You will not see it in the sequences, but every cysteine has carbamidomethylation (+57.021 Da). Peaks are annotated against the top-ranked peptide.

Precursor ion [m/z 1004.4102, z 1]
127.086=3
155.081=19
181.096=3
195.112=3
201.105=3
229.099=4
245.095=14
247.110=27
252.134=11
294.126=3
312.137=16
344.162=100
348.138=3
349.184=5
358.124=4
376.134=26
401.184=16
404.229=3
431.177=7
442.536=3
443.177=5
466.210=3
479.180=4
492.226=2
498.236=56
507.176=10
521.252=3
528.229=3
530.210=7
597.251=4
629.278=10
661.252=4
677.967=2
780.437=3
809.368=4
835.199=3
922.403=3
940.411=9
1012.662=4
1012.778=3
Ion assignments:
y_2 +PM	247.110
y_3 +P	344.162
y_4 +G	401.184
y_5 +P	498.236
y_6 +M	629.278
b_2 +M[Oxidation]P	245.095
b_3 +M	376.134
b_4 +M	507.176
b_6 +PG	661.252
y_2-H2O	229.099
b_2-CH4SO	181.096
b_3-CH4SO	312.137
b_4-CH4SO	443.177
b_6-CH4SO	597.251
a_3	348.138
a_4	479.180
p-CH4SO	940.411
int. PG-CO	127.086
int. PG	155.081
int. PP	195.112
int. PGP	252.134
int. PGPP	349.184
Sequence: M[Oxidation]PMMPGPPM (prob. 70%) or MPM[Oxidation]MPGPPM (prob. 30%)
Localization is not certain.
Protein: U1 small nuclear ribonucleoprotein C (SNRPC, P09234)

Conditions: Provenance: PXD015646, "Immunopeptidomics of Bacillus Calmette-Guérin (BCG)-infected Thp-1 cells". Sample details: organism: Homo sapiens infected with Mycobacterium bovis BCG; strain: THP-1; material: macrophage-like cells (PMA-differentiated); treatment: infection with BCG-GFP; extract: HLA class I-bound peptides (W6/32 immunoprecipitation); fraction: pooled odd HPLC fractions. These peptides were analyzed without prior protease digestion. What were the spectra measured on? Orbitrap Fusion Lumos.